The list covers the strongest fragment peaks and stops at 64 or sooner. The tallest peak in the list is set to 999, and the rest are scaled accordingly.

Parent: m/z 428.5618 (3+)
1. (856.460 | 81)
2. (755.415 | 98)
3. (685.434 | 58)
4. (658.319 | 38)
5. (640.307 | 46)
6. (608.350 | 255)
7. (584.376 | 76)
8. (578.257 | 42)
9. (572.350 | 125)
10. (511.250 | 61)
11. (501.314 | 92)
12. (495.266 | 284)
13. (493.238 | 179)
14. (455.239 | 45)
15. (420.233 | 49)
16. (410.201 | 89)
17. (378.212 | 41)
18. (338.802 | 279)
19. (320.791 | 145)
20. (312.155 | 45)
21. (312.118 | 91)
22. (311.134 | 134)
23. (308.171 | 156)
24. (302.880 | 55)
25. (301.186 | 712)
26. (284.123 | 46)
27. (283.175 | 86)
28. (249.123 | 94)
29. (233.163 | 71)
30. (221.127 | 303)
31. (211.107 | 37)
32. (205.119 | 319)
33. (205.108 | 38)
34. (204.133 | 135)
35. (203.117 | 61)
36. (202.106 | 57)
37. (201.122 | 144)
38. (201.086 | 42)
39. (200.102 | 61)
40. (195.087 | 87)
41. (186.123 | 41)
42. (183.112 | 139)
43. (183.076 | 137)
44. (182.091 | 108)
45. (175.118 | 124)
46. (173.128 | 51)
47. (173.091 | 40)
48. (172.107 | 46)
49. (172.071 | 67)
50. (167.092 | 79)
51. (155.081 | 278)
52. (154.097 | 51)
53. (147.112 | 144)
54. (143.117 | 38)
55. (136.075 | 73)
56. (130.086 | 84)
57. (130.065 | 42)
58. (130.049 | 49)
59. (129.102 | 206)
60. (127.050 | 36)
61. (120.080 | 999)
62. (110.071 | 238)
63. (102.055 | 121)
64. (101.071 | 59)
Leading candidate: QAEVTFLGHPGK
Reliability: very high
Mods: none | Theoretical neutral mass: 1282.6670 Da | Share of listed intensity explained: 72% | Protein: Nidogen-1 (Nid1, P10493) | Protein positions: 517-528 | Species: Mus musculus | Order taken from the database: Q1-A2, E3-V4, G8-H9
Labelled peaks: a1 = 101.071 | imm. E = 102.055 | imm. H = 110.071 | imm. F = 120.080 | y1-H2O = 129.102 | y1-NH3 = 130.086 | y1 = 147.112 | int(PG) = 155.081 | int(GH-CO) = 167.092 | a2 = 172.107 | int(AE-CO) = 173.091 | int(VT-CO) = 173.128 | b2-H2O = 182.091 | b2-NH3 = 183.076 | int(VT-H2O) = 183.112 | y2-H2O = 186.123 | int(GH) = 195.087 | b2 = 200.102 | int(AE) = 201.086 | int(VT) = 201.122 | y2 = 204.133 | int(TF-CO) = 221.127 | int(TF) = 249.123 | y3-H2O = 283.175 | y3 = 301.186 | int(LGH) = 308.171 | b3-H2O = 311.134 | b3-NH3 = 312.118 | y7++ = 378.212 | b4-H2O = 410.201 | y4-H2O = 420.233 | int(FLGH) = 455.239 | y5 = 495.266 | b5-H2O = 511.250 | y6 = 608.350 | b6-H2O = 658.319 | y7 = 755.415 | y8 = 856.460

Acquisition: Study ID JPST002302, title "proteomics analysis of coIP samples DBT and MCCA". The biological source of the sample is Mus musculus. Co-immunoprecipitation proteomics from mouse hearts to examine interaction partners of BCKDH complex component DBT and of MCCA in wild type versus mitolnc-deficient mice. Specific antibody pull-downs are compared with IgG control pull-downs, with three biological replicates per group, each analysed as several runs. Recorded for this sample: treatment: anti-DBT antibody pull-down. The digestion used trypsin. Instrument: Q Exactive (fragmentation by HCD).